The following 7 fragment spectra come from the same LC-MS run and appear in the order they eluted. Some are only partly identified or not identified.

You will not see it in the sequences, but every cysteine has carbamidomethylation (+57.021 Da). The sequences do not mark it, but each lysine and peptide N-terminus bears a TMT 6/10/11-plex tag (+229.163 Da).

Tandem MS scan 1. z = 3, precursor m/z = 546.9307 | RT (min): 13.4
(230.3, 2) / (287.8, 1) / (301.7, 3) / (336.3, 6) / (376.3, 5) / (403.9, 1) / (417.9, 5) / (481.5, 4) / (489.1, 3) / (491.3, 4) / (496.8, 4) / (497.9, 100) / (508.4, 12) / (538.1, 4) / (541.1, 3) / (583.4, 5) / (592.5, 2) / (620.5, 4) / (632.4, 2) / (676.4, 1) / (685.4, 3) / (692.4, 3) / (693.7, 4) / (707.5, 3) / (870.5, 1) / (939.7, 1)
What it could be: {"RSES(+79.97)YSEDK": "medium, 65%", "RS(+79.97)ESYSEDK": "very low, 35%"}
Source protein: Biorientation of chromosomes in cell division protein 1-like 1 (BOD1L1, Q8NFC6); Observed mass: 1637.770 Da
Explained peaks under the best match:
336.3: b4-H3PO4^2+
376.3: y1
417.9: b5-H3PO4^2+
491.3: y2
541.1: precursor-H2O^3+
583.4: b8-H3PO4^2+
620.5: y3
707.5: y4
870.5: y5

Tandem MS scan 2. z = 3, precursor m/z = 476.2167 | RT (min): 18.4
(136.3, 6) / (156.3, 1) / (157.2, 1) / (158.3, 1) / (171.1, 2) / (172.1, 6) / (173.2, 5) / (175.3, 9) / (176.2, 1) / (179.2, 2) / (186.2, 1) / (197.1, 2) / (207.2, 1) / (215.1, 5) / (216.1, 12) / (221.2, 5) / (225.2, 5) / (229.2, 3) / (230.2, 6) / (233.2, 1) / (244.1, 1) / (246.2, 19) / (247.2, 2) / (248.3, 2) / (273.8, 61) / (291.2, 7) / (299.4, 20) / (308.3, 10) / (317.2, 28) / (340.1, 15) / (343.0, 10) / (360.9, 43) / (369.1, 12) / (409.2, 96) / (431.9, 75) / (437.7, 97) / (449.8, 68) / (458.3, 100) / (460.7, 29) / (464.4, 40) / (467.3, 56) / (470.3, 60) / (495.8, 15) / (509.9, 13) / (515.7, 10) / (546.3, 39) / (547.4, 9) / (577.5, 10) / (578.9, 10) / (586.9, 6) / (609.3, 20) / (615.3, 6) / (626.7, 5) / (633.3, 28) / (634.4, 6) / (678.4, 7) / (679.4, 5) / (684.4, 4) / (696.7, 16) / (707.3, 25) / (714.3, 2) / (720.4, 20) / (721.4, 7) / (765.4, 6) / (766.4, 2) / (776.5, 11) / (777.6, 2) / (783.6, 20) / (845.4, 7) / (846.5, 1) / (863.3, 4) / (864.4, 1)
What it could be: {"S(+79.97)FYSSHYAR": "high, 99%"}
Molecular formula: C59[13C]4H89N15[15N]O20P; Monoisotopic mass: 1425.6281 Da; Share of listed intensity explained: 45%; Source protein: Periphilin-1 (PPHLN1, Q8NEY8); Observed mass: 1425.628 Da; Residues whose order the peaks leave open: F2-Y3
Explained peaks:
229.2: y2-NH3
246.2: y2
273.8: y4^2+
308.3: y5-H2O^2+
317.2: y5^2+
360.9: y6^2+
369.1: a1
409.2: y3
460.7: b6-H3PO4^2+
470.3: precursor-H2O^3+
509.9: b6^2+
515.7: y8^2+
546.3: y4
547.4: y4 iso1
609.3: b3-H3PO4
615.3: y5-H2O
626.7: b8^2+
633.3: y5
634.4: y5 iso1
707.3: b3
720.4: y6
721.4: y6 iso1
863.3: b5-H2O
864.4: b5-H2O iso1

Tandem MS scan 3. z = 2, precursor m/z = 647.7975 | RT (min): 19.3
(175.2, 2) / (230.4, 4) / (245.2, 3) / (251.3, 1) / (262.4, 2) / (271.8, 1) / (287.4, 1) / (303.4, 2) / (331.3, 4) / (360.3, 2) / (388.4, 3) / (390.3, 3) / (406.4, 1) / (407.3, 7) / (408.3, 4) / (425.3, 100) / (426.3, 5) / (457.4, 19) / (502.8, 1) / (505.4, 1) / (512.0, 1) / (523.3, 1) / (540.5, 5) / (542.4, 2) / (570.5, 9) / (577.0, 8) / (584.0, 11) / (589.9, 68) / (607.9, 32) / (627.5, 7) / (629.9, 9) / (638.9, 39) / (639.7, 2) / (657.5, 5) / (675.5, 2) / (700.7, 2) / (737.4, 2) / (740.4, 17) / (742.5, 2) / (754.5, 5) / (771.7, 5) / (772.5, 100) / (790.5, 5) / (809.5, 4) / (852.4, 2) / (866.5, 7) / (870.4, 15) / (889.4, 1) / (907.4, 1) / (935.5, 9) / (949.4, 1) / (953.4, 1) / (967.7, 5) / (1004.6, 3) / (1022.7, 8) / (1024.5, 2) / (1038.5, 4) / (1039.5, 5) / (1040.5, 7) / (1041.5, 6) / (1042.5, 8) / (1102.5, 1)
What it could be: {"TGS(+79.97)LSDYSR": "high, 99%"}
Molecular formula: C48[13C]4H85N13[15N]O22P; Monoisotopic mass: 1293.5805 Da; Share of listed intensity explained: 62%; Source protein: Krueppel-like factor 13 (KLF13, Q9Y2Y9); Observed mass: 1293.580 Da; Residues whose order the peaks leave open: Y7-R9
Explained peaks:
245.2: y2-NH3
331.3: b1
388.4: b2
407.3: y3-H2O
425.3: y3
426.3: y3 iso1
457.4: b3-H3PO4
540.5: y4
570.5: b4-H3PO4
627.5: y5
638.9: precursor-H2O^2+
657.5: b5-H3PO4
737.4: b5-H2O
740.4: y6
772.5: b6-H3PO4
809.5: y7-H3PO4
866.5: y8-H3PO4
870.4: b6
935.5: b7-H3PO4
1022.7: b8-H3PO4

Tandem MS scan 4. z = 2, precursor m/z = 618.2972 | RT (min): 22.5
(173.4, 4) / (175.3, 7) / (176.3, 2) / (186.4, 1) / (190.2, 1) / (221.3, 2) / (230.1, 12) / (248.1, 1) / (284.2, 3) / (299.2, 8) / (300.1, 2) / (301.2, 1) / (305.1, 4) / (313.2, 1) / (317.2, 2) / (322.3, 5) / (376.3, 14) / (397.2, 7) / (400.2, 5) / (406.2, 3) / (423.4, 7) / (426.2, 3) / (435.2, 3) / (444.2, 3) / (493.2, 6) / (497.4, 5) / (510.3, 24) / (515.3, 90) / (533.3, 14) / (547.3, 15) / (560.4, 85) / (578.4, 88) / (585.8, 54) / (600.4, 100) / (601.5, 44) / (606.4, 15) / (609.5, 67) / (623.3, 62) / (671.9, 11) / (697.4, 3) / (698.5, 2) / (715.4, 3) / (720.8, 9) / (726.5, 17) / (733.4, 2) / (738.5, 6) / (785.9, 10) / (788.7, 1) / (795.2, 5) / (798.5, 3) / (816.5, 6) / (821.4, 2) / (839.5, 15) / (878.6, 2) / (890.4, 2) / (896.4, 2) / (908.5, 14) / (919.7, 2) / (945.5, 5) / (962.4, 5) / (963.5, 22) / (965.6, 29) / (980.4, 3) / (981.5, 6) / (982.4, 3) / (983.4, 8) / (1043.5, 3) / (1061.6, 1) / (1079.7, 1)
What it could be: {"S(+79.97)TDISTFR": "fairly high, 85%", "ST(+79.97)DISTFR": "very low, 10%"}
Molecular formula: C47[13C]4H84N12[15N]O20P; Monoisotopic mass: 1234.5798 Da; Share of listed intensity explained: 39%; Source protein: GH3 domain-containing protein (GHDC, Q8N2G8); Observed mass: 1234.580 Da; Residues whose order the peaks leave open: none
Explained peaks under the best match:
175.3: y1
305.1: y2-NH3
322.3: y2
397.2: b1
400.2: b2-H3PO4
406.2: y3-NH3
423.4: y3
493.2: y4-NH3
510.3: y4
515.3: b3-H3PO4
606.4: y5-NH3
609.5: precursor-H2O^2+
623.3: y5
715.4: b5-H3PO4
726.5: b4
738.5: y6
816.5: b6-H3PO4
821.4: y7-H2O
839.5: y7
896.4: b6-H2O
963.5: b7-H3PO4
1043.5: b7-H2O

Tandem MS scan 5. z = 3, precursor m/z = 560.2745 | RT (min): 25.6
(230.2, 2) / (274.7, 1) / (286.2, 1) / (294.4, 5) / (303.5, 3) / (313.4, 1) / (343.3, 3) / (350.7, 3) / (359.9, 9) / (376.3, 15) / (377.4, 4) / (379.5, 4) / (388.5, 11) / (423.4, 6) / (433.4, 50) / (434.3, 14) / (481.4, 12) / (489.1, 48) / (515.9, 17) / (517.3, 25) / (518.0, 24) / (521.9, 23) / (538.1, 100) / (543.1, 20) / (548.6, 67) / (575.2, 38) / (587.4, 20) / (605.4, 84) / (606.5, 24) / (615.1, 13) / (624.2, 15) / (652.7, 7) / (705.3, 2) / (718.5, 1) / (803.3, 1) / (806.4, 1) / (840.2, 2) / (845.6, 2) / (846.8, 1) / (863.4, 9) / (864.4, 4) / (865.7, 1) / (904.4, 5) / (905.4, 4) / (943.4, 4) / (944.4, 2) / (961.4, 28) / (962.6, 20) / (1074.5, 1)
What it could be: {"GSFS(+79.97)DTGLGDGK": "low, 50%", "GS(+79.97)FSDTGLGDGK": "low, 45%"}
Source protein: Thyroid hormone receptor-associated protein 3 (THRAP3, Q9Y2W1); Observed mass: 1677.802 Da
Explained peaks under the best match:
359.9: y5^2+
376.3: y1
377.4: y1 iso1
379.5: y6-H2O^2+
388.5: y6^2+
433.4: y2
434.3: y2 iso1
481.4: b7^2+
489.1: b8-H3PO4^2+
517.3: b9-H3PO4^2+
538.1: b8^2+
575.2: b10-H3PO4^2+
587.4: y4-H2O
605.4: y4
606.5: y4 iso1
615.1: b10-H2O^2+
624.2: b10^2+
803.3: b5
806.4: b6-H3PO4
863.4: b7-H3PO4
864.4: b7-H3PO4 iso1
904.4: b6
905.4: b6 iso1
943.4: b7-H2O
944.4: b7-H2O iso1
961.4: b7
962.6: b7 iso1
1074.5: b8

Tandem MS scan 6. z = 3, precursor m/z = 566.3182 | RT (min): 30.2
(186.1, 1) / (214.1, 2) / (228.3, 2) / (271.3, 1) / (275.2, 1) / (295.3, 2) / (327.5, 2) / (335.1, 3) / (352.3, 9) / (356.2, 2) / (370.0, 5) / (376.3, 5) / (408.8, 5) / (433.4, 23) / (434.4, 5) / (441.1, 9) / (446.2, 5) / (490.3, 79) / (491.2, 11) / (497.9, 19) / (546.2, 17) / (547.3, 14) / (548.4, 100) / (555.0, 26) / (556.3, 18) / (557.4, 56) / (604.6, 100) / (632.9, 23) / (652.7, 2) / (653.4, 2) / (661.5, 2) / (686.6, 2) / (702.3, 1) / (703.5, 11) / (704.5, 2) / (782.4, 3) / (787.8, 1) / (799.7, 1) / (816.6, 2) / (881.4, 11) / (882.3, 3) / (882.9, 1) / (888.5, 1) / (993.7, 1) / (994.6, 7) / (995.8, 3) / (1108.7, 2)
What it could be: {"AS(+79.97)SLNVLNVGGK": "medium, 65%", "ASS(+79.97)LNVLNVGGK": "very low, 30%"}
Observed mass: 1695.933 Da
Explained peaks under the best match:
295.3: y4^2+
352.3: y5^2+
376.3: y1
408.8: y6^2+
433.4: y2
434.4: y2 iso1
441.1: b6^2+
490.3: y3
491.2: y3 iso1
497.9: b7^2+
546.2: b8-H2O^2+ or b8-NH3^2+
555.0: b8^2+
604.6: b9^2+
632.9: b10^2+
661.5: b11^2+
703.5: y5
704.5: y5 iso1
782.4: b5
881.4: b6
882.3: b6 iso1
994.6: b7
1108.7: b8

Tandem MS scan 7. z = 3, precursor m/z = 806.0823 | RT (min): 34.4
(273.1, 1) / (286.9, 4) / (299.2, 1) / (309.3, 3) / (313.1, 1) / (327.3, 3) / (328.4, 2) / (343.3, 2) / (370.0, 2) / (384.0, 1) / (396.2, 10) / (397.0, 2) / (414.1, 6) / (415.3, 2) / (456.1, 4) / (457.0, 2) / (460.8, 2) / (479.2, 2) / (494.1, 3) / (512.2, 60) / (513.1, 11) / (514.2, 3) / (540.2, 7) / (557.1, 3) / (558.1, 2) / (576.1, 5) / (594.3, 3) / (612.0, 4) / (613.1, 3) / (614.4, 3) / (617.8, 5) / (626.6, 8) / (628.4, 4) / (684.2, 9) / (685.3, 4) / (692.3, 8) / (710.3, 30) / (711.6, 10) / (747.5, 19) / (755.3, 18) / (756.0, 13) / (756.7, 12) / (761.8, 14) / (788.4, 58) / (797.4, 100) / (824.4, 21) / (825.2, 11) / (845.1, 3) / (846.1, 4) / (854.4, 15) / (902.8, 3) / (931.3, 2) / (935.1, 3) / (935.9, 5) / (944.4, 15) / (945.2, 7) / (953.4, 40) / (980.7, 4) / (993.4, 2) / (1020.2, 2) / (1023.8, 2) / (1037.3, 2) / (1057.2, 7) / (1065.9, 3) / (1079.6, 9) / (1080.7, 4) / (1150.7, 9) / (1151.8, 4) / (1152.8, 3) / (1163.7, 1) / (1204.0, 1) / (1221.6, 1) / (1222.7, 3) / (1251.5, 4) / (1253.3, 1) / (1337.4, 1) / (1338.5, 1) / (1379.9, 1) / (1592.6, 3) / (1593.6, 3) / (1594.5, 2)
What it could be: {"IIEVAPQVATQNVNPTPGATS(+79.97)": "medium, 75%", "IIEVAPQVATQNVNPTPGAT(+79.97)S": "very low, 25%"}
Source protein: Selenide, water dikinase 1 (SEPHS1, P49903); Observed mass: 2415.225 Da
Explained peaks under the best match:
286.9: y2
414.1: y5-H3PO4
512.2: y5
513.1: y5 iso1
626.6: b10^2+
692.3: y7-H2O
710.3: y7
747.5: b12^2+
788.4: b13-H2O^2+
797.4: b13^2+
824.4: y8
825.2: y8 iso1
845.1: b14-H2O^2+
854.4: b14^2+
944.4: b16-H2O^2+
953.4: b16^2+
980.7: b7
1037.3: y10
1079.6: b8
1080.7: b8 iso1
1150.7: b9
1151.8: b9 iso1
1379.9: b11

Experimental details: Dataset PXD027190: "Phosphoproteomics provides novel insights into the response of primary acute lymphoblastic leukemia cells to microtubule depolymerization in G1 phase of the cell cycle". The biological source of the sample is Homo sapiens. The study asks which protein expression and phosphorylation changes follow microtubule depolymerization by vincristine in G1-phase primary acute lymphoblastic leukemia cells. Elutriated G1 cells were treated with vehicle or vincristine for 12 h, with or without palbociclib pretreatment to block death induction, in biological triplicate and measured by TMT-multiplexed phosphoproteomics and total proteomics. Recorded for this sample: strain: ALL-5 primary acute lymphoblastic leukemia cells; material: cells (G1 phase, elutriated); health: acute lymphoblastic leukemia; medium: Iscove's Modified Dulbecco's Medium with supplements; extract: phosphopeptide enriched (TiO2 and Fe-NTA). The digestion used trypsin. Data were collected on Orbitrap Fusion Lumos. The fragment scans are low resolution (about ±0.5 m/z).